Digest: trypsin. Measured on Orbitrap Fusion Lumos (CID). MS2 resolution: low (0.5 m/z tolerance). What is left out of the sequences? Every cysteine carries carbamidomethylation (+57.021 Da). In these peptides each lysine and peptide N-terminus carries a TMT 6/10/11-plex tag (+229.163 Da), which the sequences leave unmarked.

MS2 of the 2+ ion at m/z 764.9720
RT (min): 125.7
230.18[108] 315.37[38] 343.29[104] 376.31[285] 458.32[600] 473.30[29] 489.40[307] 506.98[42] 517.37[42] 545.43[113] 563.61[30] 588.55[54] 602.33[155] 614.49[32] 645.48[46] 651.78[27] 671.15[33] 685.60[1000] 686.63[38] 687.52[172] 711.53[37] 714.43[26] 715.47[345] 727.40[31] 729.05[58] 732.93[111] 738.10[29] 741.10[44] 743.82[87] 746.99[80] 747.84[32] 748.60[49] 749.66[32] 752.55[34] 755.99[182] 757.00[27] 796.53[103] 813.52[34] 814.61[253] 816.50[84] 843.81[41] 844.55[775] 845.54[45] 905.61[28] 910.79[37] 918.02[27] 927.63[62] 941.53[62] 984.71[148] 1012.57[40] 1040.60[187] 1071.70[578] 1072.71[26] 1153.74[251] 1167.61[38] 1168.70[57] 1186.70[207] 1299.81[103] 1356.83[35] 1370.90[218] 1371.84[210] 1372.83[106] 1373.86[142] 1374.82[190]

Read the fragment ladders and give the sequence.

With m/z 764.9720 and charge 2+, the precursor has a neutral mass of 1527.929 Da.

In the y series, reading runs from the C-terminus and begins at water plus a proton (19.018):
y1 376.31: +357.29 = K(+229.16)
y2 489.40: +113.09 = L/I
y3 588.55: +99.15 = V
y4 685.60: +97.05 = P
y5 814.61: +129.01 = E
y6 927.63: +113.02 = L/I
y7 984.71: +57.08 = G
y8 1071.70: +86.99 = S
y9 1186.70: +115.00 = D
Last y ion to MH+: 342.24 = L/I with the terminal +229.16

b series | from N-terminus | start H+ (1.007):
b1 343.29: +342.28 = L/I with the terminal +229.16
b2 458.32: +115.03 = D
b3 545.43: +87.11 = S
b4 602.33: +56.90 = G
b5 715.47: +113.14 = L/I
b6 844.55: +129.08 = E
b7 941.53: +96.98 = P
b8 1040.60: +99.07 = V
b9 1153.74: +113.14 = L/I
MH+ - H2O - last b ion: 357.19 = K(+229.16)

The matching peptide is LDSGIEPVLK; 1527.928 Da is its calculated mass. The mass differences alone cannot distinguish L from I.

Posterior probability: 99%
Labelled peaks:
a1	315.37
b1	343.29
y1	376.31
b2	458.32
y2	489.40
a3	517.37
b3	545.43
y3	588.55
b4	602.33
y4	685.60
y4 13C	686.63
b5	715.47
p-H2O(2+)	755.99
y5-H2O	796.53
y5	814.61
a6	816.50
b6	844.55
b6 13C	845.54
y6	927.63
b7	941.53
y7	984.71
a8	1012.57
b8	1040.60
y8	1071.70
y8 13C	1072.71
b9	1153.74
y9-H2O	1168.70
y9	1186.70